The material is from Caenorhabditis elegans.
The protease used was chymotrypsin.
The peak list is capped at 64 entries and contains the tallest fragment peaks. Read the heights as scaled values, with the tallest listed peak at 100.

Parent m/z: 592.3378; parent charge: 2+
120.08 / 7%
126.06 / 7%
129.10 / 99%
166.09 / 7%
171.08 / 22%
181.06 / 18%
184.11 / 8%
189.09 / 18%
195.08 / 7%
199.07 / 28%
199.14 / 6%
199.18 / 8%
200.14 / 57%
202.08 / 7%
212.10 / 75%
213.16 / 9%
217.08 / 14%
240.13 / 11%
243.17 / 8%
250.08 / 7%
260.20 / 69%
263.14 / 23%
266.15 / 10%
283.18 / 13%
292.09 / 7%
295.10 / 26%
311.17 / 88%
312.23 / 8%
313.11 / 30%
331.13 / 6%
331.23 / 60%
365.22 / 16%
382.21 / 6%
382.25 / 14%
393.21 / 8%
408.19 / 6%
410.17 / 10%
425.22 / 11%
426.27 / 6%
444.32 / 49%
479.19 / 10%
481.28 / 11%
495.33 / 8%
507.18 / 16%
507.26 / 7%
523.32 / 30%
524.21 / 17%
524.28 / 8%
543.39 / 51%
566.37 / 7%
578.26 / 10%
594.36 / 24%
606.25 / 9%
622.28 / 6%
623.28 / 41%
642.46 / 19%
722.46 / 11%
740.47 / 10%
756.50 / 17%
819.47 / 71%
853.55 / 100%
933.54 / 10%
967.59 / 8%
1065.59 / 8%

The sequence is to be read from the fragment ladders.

Neutral precursor mass: 1182.661 Da, from m/z 592.3378 at charge 2+.

Start at 19.018 (water plus a proton) and follow the y series from the C-terminus:
y2 260.20: +241.18 = a gap (could be K + L/I, in either order)
y3 331.23: +71.03 = A
y4 444.32: +113.09 = L/I
y5 543.39: +99.07 = V
y6 642.46: +99.07 = V
y7 756.50: +114.04 = N
y8 853.55: +97.05 = P
y9 967.59: +114.04 = N
MH+ - last y ion: 216.08 = a gap (could be D + T, or E + S, in either order)

Stepping through the b ions from the N-terminus, beginning from a proton (1.007):
b2 217.08: +216.07 = a gap (could be D + T, or E + S, in either order)
b3 331.13: +114.05 = N

Reading, N- to C-terminus: [gap 216.07]NPNVVLA[gap 241.18] (unresolved stretches are given as masses). Mass does not tell L from I, so L stands for either.

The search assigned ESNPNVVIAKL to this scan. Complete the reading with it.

ES accounts for the 216.07 gap (calc. 216.075).
KL accounts for the 241.18 gap (calc. 241.179).
The peptide's calculated mass is 1182.661 Da.

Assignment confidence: 0.99
Peak annotations:
ion	m/z
y8	853.55
PNV internal	311.17
y2	260.20
y3	331.23
y5	543.39
y4	444.32
b6-H2O	623.28
PNVVI internal	523.32
b3-H2O	313.11
b2-H2O	199.07
PNVVIA internal	594.36
y6	642.46
a2	189.09
y7	756.50
b5-H2O	524.21
b2	217.08
NPNV internal	425.22
b4-H2O	410.17
y2-NH3	243.17
VVI internal	312.23
y9	967.59
NVVI internal	426.27
b3	331.13